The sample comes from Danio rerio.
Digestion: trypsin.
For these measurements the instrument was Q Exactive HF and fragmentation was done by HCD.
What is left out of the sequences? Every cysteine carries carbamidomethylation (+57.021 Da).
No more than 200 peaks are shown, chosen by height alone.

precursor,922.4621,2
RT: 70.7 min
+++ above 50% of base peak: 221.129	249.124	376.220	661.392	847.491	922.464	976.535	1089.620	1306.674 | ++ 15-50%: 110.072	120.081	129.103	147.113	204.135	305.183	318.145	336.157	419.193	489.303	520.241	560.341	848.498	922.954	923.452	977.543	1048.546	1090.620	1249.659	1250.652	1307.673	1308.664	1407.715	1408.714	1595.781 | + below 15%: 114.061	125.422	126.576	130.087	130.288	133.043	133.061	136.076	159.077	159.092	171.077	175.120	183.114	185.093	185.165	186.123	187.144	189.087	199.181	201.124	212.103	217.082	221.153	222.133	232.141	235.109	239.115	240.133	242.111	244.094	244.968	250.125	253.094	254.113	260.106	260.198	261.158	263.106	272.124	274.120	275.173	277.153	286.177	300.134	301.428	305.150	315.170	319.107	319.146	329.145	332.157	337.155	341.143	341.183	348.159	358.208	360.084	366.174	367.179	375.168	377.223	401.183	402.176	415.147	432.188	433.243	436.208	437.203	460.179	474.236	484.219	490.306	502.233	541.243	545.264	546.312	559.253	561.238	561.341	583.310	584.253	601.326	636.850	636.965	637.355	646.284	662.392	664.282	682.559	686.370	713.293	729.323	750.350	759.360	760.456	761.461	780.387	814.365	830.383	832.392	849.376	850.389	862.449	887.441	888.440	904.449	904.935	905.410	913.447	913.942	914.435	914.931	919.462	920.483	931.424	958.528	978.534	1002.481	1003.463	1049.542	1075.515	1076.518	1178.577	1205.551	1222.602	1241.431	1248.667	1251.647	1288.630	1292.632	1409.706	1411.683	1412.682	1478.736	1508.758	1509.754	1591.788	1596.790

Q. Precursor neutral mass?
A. Neutral mass = 2 × (m/z − 1.00728) = 1842.910 Da.

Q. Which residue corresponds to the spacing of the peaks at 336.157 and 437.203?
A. It works out to 101.046, which fits threonine (T) (residue mass 101.048).

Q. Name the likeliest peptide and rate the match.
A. TFSTTGCLESVTAIATGK
Probability: 99%

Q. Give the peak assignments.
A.
922.46 precursor^2
221.13 a2
376.22 y4
1306.67 y13
976.54 y10
847.49 y9
249.12 b2
1089.62 y11
661.39 y7
1307.67 y13 M+1
1407.72 y14
305.18 y3
1249.66 y12
204.14 y2
977.54 y10 M+1
1250.65 y12 M+1
560.34 y6
489.30 y5
1408.71 y14 M+1
1595.78 y16
848.50 y9 M+1
129.10 y1-H2O
318.15 b3-H2O
1090.62 y11 M+1
419.19 b4-H2O
147.11 y1
120.08 imm. F
336.16 b3
520.24 b5-H2O
913.94 precursor-H2O^2 M+1
1596.79 y16 M+1
133.04 imm. C(cam)
760.46 y8
1508.76 y15
662.39 y7 M+1
913.45 precursor-H2O^2
171.08 internal-ST-H2O
377.22 y4 M+1
1509.75 y15 M+1
319.11 internal-TGC
222.13 a2 M+1
1409.71 y14 M+2
358.21 y4-H2O
761.46 y8 M+1
958.53 y10-H2O
130.09 y1-NH3
250.13 b2 M+1
850.39 b8-H2O
189.09 internal-ST
1251.65 y12 M+2
490.31 y5 M+1
319.15 b3-H2O M+1
235.11 internal-FS
217.08 internal-ES
186.12 y2-H2O
159.08 internal-TG
286.18 internal-TAI
183.11 internal-VT-H2O
437.20 b4
201.12 internal-VT
561.34 y6 M+1